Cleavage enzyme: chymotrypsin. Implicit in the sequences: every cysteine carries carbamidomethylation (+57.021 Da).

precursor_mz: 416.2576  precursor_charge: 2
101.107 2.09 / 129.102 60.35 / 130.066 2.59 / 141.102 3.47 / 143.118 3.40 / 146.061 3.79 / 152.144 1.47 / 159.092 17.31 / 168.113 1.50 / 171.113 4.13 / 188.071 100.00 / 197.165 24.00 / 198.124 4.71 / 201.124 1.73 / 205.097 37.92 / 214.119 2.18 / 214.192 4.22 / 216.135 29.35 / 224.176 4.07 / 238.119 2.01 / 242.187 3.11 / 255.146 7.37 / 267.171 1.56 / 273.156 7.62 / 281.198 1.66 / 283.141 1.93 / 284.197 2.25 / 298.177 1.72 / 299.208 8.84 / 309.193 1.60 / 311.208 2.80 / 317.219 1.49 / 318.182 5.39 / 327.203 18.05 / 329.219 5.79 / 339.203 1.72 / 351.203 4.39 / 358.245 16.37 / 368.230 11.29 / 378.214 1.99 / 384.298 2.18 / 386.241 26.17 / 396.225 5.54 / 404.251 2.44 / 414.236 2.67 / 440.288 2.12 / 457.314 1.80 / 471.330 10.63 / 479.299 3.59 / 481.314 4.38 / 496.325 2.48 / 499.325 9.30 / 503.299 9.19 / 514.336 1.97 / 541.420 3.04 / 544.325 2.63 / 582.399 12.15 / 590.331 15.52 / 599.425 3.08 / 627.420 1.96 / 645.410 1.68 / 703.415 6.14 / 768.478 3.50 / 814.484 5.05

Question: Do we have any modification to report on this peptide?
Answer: No modifications to list.

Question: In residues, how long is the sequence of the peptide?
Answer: The peptide is 7 residues long.

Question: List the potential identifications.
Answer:
1. KISKGLW (prob. 0.99)

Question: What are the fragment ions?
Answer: 205.097 is y1 | 318.182 is y2 | 503.299 is y4 | 590.331 is y5 | 703.415 is y6 | 242.187 is b2 | 329.219 is b3 | 457.314 is b4 | 514.336 is b5 | 627.420 is b6 | 224.176 is b2-H2O | 311.208 is b3-H2O | 440.288 is b4-NH3 | 496.325 is b5-H2O | 101.107 is a1 | 214.192 is a2 | 599.425 is a6 | 255.146 is int(SKG-H2O) | 273.156 is int(SKG) | 299.208 is int(KGL) | 386.241 is int(ISKG) | 159.092 is immonium W

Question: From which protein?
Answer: Pyruvate dehydrogenase E1 component subunit beta, mitochondrial (pdhb-1, O44451), residues 60 to 66.

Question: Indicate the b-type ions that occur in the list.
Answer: b2, b3, b4, b5 and b6.

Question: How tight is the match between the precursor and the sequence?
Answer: By calculation the m/z is 416.2580, which means an error of -0.9 ppm.

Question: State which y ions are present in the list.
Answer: y1, y2, y4, y5 and y6.